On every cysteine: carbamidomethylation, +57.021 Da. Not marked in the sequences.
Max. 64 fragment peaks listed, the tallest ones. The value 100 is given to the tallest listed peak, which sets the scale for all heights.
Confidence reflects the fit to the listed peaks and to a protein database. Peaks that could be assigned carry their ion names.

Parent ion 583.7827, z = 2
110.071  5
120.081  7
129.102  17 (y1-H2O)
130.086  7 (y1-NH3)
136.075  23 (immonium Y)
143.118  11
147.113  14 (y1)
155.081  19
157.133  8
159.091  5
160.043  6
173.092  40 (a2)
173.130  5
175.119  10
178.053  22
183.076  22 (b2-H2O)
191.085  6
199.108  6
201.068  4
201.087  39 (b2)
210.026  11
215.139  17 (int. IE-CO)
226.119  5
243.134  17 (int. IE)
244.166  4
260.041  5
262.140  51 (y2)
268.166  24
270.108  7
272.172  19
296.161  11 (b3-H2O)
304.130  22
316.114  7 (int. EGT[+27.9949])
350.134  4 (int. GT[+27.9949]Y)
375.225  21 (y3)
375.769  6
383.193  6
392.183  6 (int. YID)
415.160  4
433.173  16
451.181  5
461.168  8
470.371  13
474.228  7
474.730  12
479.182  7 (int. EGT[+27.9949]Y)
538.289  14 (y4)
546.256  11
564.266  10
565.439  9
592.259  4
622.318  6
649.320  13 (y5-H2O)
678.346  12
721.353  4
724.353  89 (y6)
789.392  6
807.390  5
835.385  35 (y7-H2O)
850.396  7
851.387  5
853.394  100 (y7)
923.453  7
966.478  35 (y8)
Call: EAIEGT[+27.9949]YIDK (0.90)
Theoretical neutral mass: 1165.5503 Da
Matched intensity: 61%
Precursor neutral mass: 1165.551 Da

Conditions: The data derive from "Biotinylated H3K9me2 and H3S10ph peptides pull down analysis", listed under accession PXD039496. The biological material was derived from Mus musculus. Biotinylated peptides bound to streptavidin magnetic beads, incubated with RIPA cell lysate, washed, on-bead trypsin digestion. Recorded for this sample: strain: EGFP-SSC cell line; material: spermatogonial stem cell lysate; treatment: H3K9me2 peptide bait; time: 48 h differentiation co-culture; extract: biotin-streptavidin peptide pull-down, on-bead digest. The protease here was trypsin. The experiment used Orbitrap Fusion Lumos as its mass spectrometer. Multiply charged fragments may be listed at their singly charged m/z, since the data were charge-deconvoluted.